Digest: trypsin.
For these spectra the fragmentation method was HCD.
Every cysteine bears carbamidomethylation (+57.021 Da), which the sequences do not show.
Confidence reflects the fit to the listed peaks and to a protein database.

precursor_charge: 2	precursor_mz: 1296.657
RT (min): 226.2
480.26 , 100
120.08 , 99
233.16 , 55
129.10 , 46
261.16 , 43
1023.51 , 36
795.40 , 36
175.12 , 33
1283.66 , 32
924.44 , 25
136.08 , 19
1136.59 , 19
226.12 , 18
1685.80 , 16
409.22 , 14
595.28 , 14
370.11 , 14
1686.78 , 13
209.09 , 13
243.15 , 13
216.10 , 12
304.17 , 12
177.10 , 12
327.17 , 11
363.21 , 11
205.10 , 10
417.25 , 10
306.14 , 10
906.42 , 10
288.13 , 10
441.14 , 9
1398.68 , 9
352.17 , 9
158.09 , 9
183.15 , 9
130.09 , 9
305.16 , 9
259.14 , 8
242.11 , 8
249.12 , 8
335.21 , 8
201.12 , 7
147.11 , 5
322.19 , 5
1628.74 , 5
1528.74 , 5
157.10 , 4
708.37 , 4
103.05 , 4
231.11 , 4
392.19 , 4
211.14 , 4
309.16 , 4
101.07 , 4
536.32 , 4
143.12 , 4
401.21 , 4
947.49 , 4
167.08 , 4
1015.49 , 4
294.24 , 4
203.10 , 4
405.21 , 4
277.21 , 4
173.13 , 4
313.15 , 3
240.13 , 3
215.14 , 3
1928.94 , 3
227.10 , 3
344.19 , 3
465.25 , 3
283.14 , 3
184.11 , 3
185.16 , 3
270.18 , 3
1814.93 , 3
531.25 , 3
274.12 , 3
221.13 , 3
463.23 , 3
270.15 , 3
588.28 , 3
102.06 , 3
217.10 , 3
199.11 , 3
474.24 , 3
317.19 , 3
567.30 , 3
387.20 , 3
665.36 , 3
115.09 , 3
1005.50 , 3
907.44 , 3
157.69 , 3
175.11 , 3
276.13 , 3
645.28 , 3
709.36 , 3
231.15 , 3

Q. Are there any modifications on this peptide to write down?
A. None to report.

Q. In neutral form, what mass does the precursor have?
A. That works out to 2591.299 Da: (m/z − 1.00728) × 2.

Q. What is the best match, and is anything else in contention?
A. FLVGFTNKGTEDFIVESLDASFR (confidence 0.99)

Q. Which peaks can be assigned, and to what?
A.
mz,ion
175.12,y1
322.19,y2
409.22,y3
480.26,y4
595.28,y5
708.37,y6
795.40,y7
924.44,y8
1023.51,y9
1136.59,y10
1283.66,y11
1398.68,y12
1685.80,y15
261.16,b2
417.25,b4
665.36,b6
158.09,y1-NH3
305.16,y2-NH3
392.19,y3-NH3
463.23,y4-NH3
906.42,y8-H2O
1005.50,y9-H2O
947.49,b9-NH3
233.16,a2
129.10,int(VG-CO)
157.10,int(VG)
173.13,int(SL-CO)
177.10,int(GF-CO)
201.12,int(SL)
205.10,int(GF)
216.10,int(TN)
221.13,int(FT-CO)
231.11,int(FT-H2O)
243.15,int(NK)
249.12,int(FT)
270.18,int(LVG)
288.13,int(GFT-H2O)
304.17,int(VGF)
306.14,int(GFT)
344.19,int(TNK)
401.21,int(TNKG)
405.21,int(VGFT)
102.06,immonium E
120.08,immonium F

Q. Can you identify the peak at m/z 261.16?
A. mz=261.16; ion=b2; description=the first 2 residues (FL), charge 1+

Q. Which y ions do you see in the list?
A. y1, y2, y3, y4, y5, y6, y7, y8, y9, y10, y11, y12 and y15.